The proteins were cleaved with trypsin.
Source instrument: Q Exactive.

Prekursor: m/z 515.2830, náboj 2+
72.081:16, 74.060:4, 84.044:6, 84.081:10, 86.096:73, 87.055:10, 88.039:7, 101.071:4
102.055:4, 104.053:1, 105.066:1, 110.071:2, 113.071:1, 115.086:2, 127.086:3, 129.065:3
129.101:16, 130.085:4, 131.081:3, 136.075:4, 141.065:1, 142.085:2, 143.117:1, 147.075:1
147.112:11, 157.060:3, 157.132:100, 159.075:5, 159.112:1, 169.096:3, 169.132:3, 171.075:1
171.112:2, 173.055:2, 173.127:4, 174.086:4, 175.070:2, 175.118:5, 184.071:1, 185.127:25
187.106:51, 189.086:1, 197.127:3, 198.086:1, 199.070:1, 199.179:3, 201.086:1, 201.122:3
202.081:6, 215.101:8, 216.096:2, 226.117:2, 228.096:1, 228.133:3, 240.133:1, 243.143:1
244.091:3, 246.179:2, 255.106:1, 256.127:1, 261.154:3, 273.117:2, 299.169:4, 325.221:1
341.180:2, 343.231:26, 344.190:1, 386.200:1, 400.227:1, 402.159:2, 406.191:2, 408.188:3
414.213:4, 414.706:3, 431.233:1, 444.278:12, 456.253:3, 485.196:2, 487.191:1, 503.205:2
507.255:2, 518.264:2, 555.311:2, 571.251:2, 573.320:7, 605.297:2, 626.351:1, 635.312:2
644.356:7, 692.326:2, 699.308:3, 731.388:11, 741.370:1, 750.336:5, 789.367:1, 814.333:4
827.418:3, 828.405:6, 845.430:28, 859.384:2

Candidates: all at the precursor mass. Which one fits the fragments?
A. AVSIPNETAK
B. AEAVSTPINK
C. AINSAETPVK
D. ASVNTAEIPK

The answer is C. The matched b and y ions number 2 for A, 3 for B, 11 for C and 2 for D.

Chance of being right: 99%
Labelled peaks:
  72.081 immonium V
  74.060 immonium T
  84.044 immonium E-H2O
  84.081 immonium K-NH3
  86.096 immonium L/I
  87.055 immonium N
  102.055 immonium E
  129.101 y1-H2O
  130.085 y1-NH3
  131.081 SA-CO internal
  141.065 SA-H2O internal
  147.112 y1
  157.132 a2
  159.075 SA internal
  169.132 PV-CO internal
  174.086 NS-CO internal
  184.071 NS-H2O internal
  185.127 b2
  197.127 PV internal
  201.086 AE internal
  202.081 NS internal
  228.133 IN internal
  246.179 y2
  255.106 NSA-H2O internal
  273.117 NSA internal
  299.169 b3
  325.221 y3-H2O
  343.231 y3
  386.200 b4
  402.159 NSAE internal
  414.213 y8-H2O^2
  414.706 y8-NH3^2
  444.278 y4
  555.311 y5-H2O
  573.320 y5
  626.351 y6-H2O
  644.356 y6
  731.388 y7
  827.418 y8-H2O
  828.405 y8-NH3
  845.430 y8
Further peaks fit a co-eluting peptide: DVDGAYM[Oxidation]NK, 2+, precursor 514.72. Ions: b2 215.101, y2 261.154, y3 408.188, y4 571.251, y6 699.308, y7 814.333